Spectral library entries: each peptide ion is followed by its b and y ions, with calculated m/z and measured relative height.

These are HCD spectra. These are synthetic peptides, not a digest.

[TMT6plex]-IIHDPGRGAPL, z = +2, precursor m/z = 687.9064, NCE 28
229.155 4 y2
343.254 12 b1
456.338 8 b2
509.803 2 b7²⁺
573.833 4 b9²⁺
593.397 4 b3
622.359 2 b10²⁺
667.389 100 y7
708.424 91 b4
782.416 1 y8
919.474 3 y9
1032.558 4 y10

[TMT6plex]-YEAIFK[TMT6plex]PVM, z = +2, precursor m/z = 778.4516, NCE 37
393.234 21 b1
522.276 43 b2
593.313 50 b3
605.865 100 b6²⁺
654.392 12 b7²⁺
703.437 31 y4
703.926 25 b8²⁺
706.397 61 b4
850.506 25 y5
853.466 46 b5
963.590 11 y6
1034.627 21 y7
1163.670 13 y8

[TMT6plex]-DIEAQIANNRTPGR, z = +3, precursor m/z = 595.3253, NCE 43
165.100 1 y3²⁺
175.119 63 y1
232.140 6 y2
293.675 3 y5²⁺
329.193 55 y3
345.197 63 b1
350.696 5 y6²⁺
407.718 3 y7²⁺
430.241 19 y4
443.236 4 y8²⁺
458.281 41 b2
499.778 3 y9²⁺
563.807 2 y10²⁺
587.324 100 b3
599.326 16 y11²⁺
658.361 60 b4
663.847 6 y12²⁺
677.867 5 b10²⁺
720.389 20 y13²⁺
728.391 3 b11²⁺
786.419 49 b5
805.428 6 b13²⁺
814.428 12 y7
885.465 2 y8
899.504 6 b6
970.541 3 b7
1084.584 2 b8

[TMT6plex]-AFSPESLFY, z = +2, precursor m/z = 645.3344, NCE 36
182.081 13 y1
301.207 6 b1
329.150 16 y2
448.276 15 b2
535.308 69 b3
761.403 44 b5
848.435 100 b6
961.519 28 b7

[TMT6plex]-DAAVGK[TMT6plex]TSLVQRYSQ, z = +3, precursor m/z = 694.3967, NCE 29
147.076 18 y1
234.108 24 y2
345.197 59 b1
397.172 5 y3
416.234 24 b2
487.271 36 b3
500.813 29 b6²⁺
551.337 29 b7²⁺
586.340 32 b4
594.853 37 b8²⁺
643.361 8 b5
651.395 100 b9²⁺
681.331 13 y5
700.929 80 b10²⁺
719.914 9 y10²⁺
748.425 39 y11²⁺
764.959 44 b11²⁺
780.400 8 y6
797.959 22 y12²⁺
833.478 28 y13²⁺
868.996 65 y14²⁺
893.484 11 y7
980.516 13 y8
1081.564 19 y9

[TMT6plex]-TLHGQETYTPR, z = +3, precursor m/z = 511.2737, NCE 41
175.119 21 y1
272.172 17 y2
291.184 34 b3²⁺
319.695 16 b4²⁺
331.218 55 b1
373.219 11 y3
383.724 13 b5²⁺
444.302 100 b2
448.245 8 b6²⁺
536.283 16 y4
581.361 15 b3
637.330 27 y5
638.382 11 b4
766.373 19 y6
894.432 6 y7
951.453 14 y8